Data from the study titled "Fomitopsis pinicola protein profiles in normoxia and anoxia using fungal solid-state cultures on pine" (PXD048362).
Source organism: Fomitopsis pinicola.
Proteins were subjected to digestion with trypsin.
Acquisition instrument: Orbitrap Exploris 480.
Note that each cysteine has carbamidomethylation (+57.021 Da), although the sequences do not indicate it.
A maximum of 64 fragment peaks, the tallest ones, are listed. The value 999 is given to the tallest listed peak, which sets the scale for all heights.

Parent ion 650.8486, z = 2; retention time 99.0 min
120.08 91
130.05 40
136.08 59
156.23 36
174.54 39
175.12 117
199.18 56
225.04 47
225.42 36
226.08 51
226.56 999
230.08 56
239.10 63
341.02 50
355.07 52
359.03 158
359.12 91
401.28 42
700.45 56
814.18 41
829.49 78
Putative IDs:
#1 [Acetyl]-SNDLEWLLIR (highly likely)
#2 [Acetyl]-SNDLEWLLLR (less likely)
Leucine and isoleucine cannot be told apart here.
Mods: acetylation on the N-terminus
Elemental formula: C59H93N15O18
Share of listed intensity explained: 21%
Precursor neutral mass: 1299.683 Da
Stretches of unproven order: N2-D3, W6-L7
Annotated peaks (best match):
120.08 91 n/a
130.05 40 b1
136.08 59 n/a
156.23 36 n/a
174.54 39 n/a
175.12 117 y1
199.18 56 n/a
225.04 47 n/a
225.42 36 n/a
226.08 51 b2-H2O
226.56 999 n/a
230.08 56 n/a
239.10 63 n/a
341.02 50 n/a
355.07 52 n/a
359.03 158 n/a
359.12 91 b3
401.28 42 y3
700.45 56 y5
814.18 41 n/a
829.49 78 y6